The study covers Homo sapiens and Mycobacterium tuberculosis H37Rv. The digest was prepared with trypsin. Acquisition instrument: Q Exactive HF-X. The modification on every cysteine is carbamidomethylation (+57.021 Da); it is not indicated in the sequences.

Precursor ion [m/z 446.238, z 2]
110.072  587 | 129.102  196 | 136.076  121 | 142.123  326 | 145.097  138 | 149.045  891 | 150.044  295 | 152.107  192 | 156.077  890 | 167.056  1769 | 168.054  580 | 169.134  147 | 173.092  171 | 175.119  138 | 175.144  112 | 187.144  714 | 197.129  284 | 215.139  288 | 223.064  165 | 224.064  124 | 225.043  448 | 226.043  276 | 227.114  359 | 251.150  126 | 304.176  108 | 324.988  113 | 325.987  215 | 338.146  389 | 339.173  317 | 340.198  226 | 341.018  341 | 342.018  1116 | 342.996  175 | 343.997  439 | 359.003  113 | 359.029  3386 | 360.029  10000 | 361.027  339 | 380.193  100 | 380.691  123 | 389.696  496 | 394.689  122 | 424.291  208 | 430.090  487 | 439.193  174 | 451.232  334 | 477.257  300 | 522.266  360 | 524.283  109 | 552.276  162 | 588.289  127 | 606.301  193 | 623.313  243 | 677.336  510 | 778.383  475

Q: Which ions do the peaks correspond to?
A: 156.077: y1+ | 227.114: y2+ | 340.198: y3+ | 477.257: y4+ | 606.301: y5+ | 677.336: y6+ | 339.173: y6++ | 778.383: y7+ | 389.696: y7++ | 215.139: b2+ | 552.276: b5+ | 588.289: y5-H2O+ | 380.691: y7-H2O++ | 197.129: b2-H2O+ | 187.144: a2+ | 524.283: a5+ | 110.072: imm H

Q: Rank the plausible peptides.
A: LTAEHLAH [very strong, 99%]

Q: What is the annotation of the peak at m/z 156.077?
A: It is y1+ at m/z 156.077: the last residue (H), charge 1+.

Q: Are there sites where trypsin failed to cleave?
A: No, none.

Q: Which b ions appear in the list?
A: b2 and b5.